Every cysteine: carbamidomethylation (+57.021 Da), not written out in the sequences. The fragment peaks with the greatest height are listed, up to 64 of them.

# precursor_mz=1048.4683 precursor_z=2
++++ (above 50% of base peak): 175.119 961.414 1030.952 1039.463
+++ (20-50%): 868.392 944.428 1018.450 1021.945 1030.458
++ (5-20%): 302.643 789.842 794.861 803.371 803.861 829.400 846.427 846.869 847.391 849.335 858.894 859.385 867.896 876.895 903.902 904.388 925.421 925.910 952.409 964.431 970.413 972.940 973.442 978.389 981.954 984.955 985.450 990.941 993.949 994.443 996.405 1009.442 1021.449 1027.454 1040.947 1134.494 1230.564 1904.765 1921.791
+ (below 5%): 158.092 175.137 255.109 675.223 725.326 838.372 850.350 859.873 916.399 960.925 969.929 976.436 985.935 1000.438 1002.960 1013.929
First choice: DLDESLRDRFPGCMNDR (confidence 99%)
Mods: only the fixed ones
Monoisotopic mass: 2094.9211 Da
Share of listed intensity explained: 53%
Bonds covered: 9 of 16
Stretches of unproven order: L2-D3, E4-R7, P11-M14
Peaks accounted for: 158.092 y1-17, 175.119 y1, 675.223 internal PGCMND, 803.371 y13-18^2+, 803.861 y13-17^2+, 829.400 b7, 838.372 b14-17^2+, 846.869 b14^2+, 849.335 y7, 867.896 y14-18^2+, 868.392 y14-17^2+, 876.895 y14^2+, 903.902 b15^2+, 925.421 y15-18^2+, 925.910 y15-17^2+, 944.428 b8, 952.409 b16-18^2+, 961.414 b16^2+, 978.389 y8-18, 981.954 y16-18^2+, 990.941 y16^2+, 996.405 y8, 1039.463 precursor-18^2+, 1134.494 y9-18, 1230.564 b10-17, 1904.765 b16-17, 1921.791 b16

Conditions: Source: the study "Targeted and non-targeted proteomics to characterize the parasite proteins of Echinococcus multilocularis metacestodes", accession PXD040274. Organism: Echinococcus multilocularis. Sample details: material: metacestode vesicle tissue; method: nanoLC C18, Q Exactive, data-dependent label-free. Peptides were produced with trypsin as the protease. Fragmentation | HCD.